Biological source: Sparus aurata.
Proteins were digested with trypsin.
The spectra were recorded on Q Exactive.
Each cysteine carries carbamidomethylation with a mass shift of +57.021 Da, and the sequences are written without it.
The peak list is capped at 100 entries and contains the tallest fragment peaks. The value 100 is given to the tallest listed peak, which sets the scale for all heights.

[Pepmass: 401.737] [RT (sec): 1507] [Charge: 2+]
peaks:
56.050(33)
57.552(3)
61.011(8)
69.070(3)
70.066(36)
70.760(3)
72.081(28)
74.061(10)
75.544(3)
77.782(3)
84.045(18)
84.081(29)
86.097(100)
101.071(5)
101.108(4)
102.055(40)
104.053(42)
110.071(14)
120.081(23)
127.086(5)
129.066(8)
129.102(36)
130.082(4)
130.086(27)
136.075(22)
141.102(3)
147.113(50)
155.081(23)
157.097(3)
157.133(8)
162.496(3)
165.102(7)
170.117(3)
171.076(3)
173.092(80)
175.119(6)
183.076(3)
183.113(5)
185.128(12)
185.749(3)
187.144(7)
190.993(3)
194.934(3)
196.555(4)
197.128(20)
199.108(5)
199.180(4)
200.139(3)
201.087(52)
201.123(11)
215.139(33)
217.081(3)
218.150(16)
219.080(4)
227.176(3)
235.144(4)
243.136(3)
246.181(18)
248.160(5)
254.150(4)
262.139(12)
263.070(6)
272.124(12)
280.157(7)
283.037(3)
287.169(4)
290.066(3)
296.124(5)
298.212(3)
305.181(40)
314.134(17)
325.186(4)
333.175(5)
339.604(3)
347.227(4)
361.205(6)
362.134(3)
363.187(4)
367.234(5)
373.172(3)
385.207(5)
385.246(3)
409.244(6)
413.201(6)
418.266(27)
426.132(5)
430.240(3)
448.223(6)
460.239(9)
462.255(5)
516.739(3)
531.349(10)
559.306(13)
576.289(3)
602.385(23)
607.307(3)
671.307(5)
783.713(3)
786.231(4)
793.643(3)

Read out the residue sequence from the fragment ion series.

For the precursor at m/z 401.737 in charge state 2+, the neutral mass is 801.459 Da.

The y ladder begins at 19.018 (water plus a proton) and is read from the C-terminus:
y1 147.113: +128.095 = K
y2 218.150: +71.037 = A
y3 305.181: +87.031 = S
y4 418.266: +113.085 = L/I
y5 531.349: +113.083 = L/I
y6 602.385: +71.036 = A
Delta (MH+ - last y): 200.08 = a gap, perhaps A + E

b series | from N-terminus | start H+ (1.007):
b2 201.087: +200.080 = a gap, perhaps A + E
b3 272.124: +71.037 = A
b4 385.207: +113.083 = L/I

So far the sequence reads [gap 200.080]ALLSAK, with masses in place of the unread parts. Leu and Ile weigh the same, so both are written L.

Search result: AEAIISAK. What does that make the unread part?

200.080 Da is AE, whose residues add up to 200.080.
Peptide mass: 801.460 Da (calculated).

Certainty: 99%
Fragment assignments: imm E-H2O at 84.05, imm K-NH3 at 84.08, imm L/I at 86.10, imm K at 101.11, imm E at 102.06, y1-H2O at 129.10, y1-NH3 at 130.09, y1 at 147.11, a2 at 173.09, b2-H2O at 183.08, y2-H2O at 200.14, b2 at 201.09, y2-NH3 at 201.12, y2 at 218.15, b3 at 272.12, y3-H2O at 287.17, AII internal at 298.21, y3 at 305.18, b4 at 385.21, AIIS internal at 385.25, y4 at 418.27, y5 at 531.35, y6 at 602.39